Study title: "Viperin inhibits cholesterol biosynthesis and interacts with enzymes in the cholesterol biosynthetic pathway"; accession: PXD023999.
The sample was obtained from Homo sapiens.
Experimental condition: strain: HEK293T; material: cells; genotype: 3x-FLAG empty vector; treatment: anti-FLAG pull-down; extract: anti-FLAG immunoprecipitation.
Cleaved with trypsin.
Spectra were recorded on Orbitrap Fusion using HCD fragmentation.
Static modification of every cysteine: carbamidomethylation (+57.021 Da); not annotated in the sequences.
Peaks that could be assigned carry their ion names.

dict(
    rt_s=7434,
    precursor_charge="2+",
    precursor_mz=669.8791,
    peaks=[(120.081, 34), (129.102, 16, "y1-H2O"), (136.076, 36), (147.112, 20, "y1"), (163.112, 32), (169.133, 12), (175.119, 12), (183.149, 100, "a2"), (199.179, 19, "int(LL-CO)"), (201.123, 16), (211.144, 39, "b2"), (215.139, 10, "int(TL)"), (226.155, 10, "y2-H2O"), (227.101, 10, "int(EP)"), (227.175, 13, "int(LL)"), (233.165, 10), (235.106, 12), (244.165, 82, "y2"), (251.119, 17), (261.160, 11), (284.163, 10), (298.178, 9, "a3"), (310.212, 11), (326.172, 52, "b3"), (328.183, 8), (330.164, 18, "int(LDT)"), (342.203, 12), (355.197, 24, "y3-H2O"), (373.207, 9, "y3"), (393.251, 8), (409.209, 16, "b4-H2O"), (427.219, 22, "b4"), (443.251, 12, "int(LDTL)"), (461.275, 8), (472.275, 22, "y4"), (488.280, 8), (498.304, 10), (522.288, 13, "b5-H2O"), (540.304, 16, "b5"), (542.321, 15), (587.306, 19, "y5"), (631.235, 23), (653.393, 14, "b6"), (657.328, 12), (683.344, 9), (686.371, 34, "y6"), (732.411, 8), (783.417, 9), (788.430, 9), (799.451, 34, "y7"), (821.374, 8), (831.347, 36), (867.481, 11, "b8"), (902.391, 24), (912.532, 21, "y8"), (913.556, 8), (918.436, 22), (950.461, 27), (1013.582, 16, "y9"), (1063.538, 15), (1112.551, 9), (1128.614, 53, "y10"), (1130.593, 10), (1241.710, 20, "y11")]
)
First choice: PLDTLLVDVEPK
Estimated confidence: 0.99
Runners-up: none found
Mass error: -0.4 ppm
Explained intensity: 59%
Bond coverage: 11 of 11
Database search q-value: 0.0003
Source protein: Small nuclear ribonucleoprotein Sm D1 (SNRPD1, P62314)
Position in protein: 75-86
Species: Homo sapiens
Observed mass: 1337.744 Da
Termini: one end was not made by the enzyme
Order not fixed by the main ion series: none